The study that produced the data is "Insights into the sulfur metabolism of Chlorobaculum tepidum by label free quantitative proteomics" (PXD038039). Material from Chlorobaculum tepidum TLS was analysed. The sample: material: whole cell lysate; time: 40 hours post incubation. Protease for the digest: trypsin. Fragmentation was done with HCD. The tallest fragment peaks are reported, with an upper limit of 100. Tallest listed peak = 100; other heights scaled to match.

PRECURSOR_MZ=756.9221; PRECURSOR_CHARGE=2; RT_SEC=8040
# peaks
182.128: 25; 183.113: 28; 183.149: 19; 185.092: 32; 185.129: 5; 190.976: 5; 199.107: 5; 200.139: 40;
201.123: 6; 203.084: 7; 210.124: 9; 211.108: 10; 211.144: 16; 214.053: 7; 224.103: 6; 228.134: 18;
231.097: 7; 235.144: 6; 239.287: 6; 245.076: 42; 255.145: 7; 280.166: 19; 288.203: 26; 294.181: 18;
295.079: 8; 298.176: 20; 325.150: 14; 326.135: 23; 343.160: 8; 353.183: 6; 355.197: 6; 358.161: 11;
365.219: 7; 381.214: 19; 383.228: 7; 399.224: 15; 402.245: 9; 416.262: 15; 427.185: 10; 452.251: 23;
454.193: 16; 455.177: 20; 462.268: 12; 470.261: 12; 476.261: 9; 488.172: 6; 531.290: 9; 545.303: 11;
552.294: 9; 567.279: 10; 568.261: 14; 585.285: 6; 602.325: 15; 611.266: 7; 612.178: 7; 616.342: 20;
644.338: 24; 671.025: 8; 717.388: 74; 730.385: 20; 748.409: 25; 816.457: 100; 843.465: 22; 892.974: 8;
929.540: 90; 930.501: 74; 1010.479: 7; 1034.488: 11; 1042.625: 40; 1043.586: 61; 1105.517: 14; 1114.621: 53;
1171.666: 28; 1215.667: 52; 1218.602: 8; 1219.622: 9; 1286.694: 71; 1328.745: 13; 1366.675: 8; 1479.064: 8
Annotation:
| m/z | ion |
|---|---|
| 185.092 | b2 |
| 280.166 | b3-H2O |
| 288.203 | y2 |
| 298.176 | b3 |
| 381.214 | b4-H2O |
| 383.228 | int. PLTA |
| 399.224 | b4 |
| 402.245 | y3 |
| 452.251 | b5-H2O |
| 470.261 | b5 |
| 531.290 | y4 |
| 602.325 | y5 |
| 730.385 | y6 |
| 748.409 | precursor-NH3++ |
| 843.465 | y7 |
| 930.501 | y8 |
| 1043.586 | y9 |
| 1114.621 | y10 |
| 1215.667 | y11 |
| 1328.745 | y12 |
Best match: SPLTALSLQAENLR
Reliability: firm, 99%
Could also be: n/a
Molecular formula: C65H113N19O22 | Calculated monoisotopic mass: 1511.8308 Da | Precursor mass error: -0.7 ppm | Intensity explained: 33% | Bond coverage: 11 of 13 | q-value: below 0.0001
Probable co-eluting peptide: QVDELLVTAEQLR (2+, m/z 757.42): b2 228.134, b3 343.160, y3 416.262, y4 545.303, b5 585.285, y5 616.342, y6 717.388, y7 816.457, y8 929.540, y9 1042.625, y10 1171.666, y11 1286.694